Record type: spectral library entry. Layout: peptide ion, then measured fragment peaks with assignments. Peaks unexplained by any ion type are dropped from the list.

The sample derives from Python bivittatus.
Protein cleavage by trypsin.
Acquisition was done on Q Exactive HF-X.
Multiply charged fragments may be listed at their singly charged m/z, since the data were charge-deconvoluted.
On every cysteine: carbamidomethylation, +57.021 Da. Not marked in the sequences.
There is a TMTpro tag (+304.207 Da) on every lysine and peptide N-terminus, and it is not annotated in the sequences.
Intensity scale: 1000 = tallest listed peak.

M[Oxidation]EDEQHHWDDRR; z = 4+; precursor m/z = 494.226
peak_mz=110.072 y=927 label=imm H
peak_mz=112.087 y=111 label=imm R-NH3
peak_mz=157.109 y=87 label=y1-H2O
peak_mz=159.092 y=95 label=imm W
peak_mz=166.114 y=413 label=y2^2
peak_mz=175.119 y=606 label=y1
peak_mz=223.627 y=1000 label=y3^2
peak_mz=275.125 y=128 label=int(HH)
peak_mz=305.215 y=467 label=whole tag
peak_mz=331.220 y=229 label=y2
peak_mz=374.180 y=74 label=y5^2
peak_mz=446.249 y=61 label=y3
peak_mz=452.251 y=193 label=b1
peak_mz=517.293 y=119 label=b2-CH4SO
peak_mz=566.261 y=60 label=y8-H2O^2
peak_mz=581.292 y=96 label=b2
peak_mz=632.322 y=324 label=b3-CH4SO
peak_mz=696.320 y=152 label=b3
peak_mz=730.327 y=74 label=y5-NH3
peak_mz=825.359 y=69 label=b4
peak_mz=884.414 y=552 label=y6
peak_mz=889.417 y=76 label=b5-CH4SO
peak_mz=1021.471 y=479 label=y7
ID confidence: high

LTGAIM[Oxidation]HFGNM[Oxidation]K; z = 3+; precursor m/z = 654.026
peak_mz=110.072 y=1000 label=imm H
peak_mz=120.081 y=200 label=imm F
peak_mz=305.215 y=314 label=whole tag
peak_mz=390.303 y=51 label=a1
peak_mz=418.299 y=183 label=b1
peak_mz=451.320 y=546 label=y1
peak_mz=534.358 y=70 label=y2-CH4SO
peak_mz=576.368 y=102 label=b3
peak_mz=598.356 y=30 label=y2
peak_mz=619.411 y=56 label=a4
peak_mz=647.405 y=455 label=b4
peak_mz=705.419 y=259 label=y4-CH4SO
peak_mz=732.495 y=80 label=a5
peak_mz=760.489 y=431 label=b5
peak_mz=769.420 y=137 label=y4
peak_mz=843.526 y=296 label=b6-CH4SO
peak_mz=852.490 y=144 label=y5-CH4SO
peak_mz=907.523 y=186 label=b6
peak_mz=980.586 y=86 label=b7-CH4SO
peak_mz=989.547 y=55 label=y6-CH4SO
peak_mz=1044.584 y=52 label=b7
peak_mz=1053.551 y=33 label=y6
ID confidence: high

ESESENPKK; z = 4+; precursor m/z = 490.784
peak_mz=189.087 y=42 label=int(SE-CO)
peak_mz=199.071 y=129 label=int(SE-H2O)
peak_mz=217.082 y=77 label=int(SE)
peak_mz=226.083 y=42 label=int(EN-H2O)
peak_mz=244.093 y=19 label=int(EN)
peak_mz=305.214 y=362 label=whole tag
peak_mz=327.563 y=37 label=y3^3
peak_mz=327.897 y=41 label=y3^3 M+1
peak_mz=406.262 y=335 label=a1
peak_mz=434.257 y=359 label=b1
peak_mz=451.320 y=577 label=y1
peak_mz=493.294 y=25 label=a2
peak_mz=502.367 y=60 label=int(PK-CO)
peak_mz=503.278 y=132 label=b2-H2O
peak_mz=521.289 y=229 label=b2
peak_mz=530.363 y=73 label=int(PK)
peak_mz=622.337 y=130 label=a3
peak_mz=632.321 y=44 label=b3-H2O
peak_mz=650.332 y=442 label=b3
peak_mz=709.368 y=57 label=a4
peak_mz=719.353 y=215 label=b4-H2O
peak_mz=737.364 y=206 label=b4
peak_mz=838.410 y=51 label=a5
peak_mz=848.393 y=45 label=b5-H2O
peak_mz=866.406 y=158 label=b5
peak_mz=883.622 y=243 label=y2
peak_mz=980.445 y=51 label=b6
peak_mz=980.677 y=1000 label=y3
peak_mz=1094.717 y=149 label=y4
ID confidence: high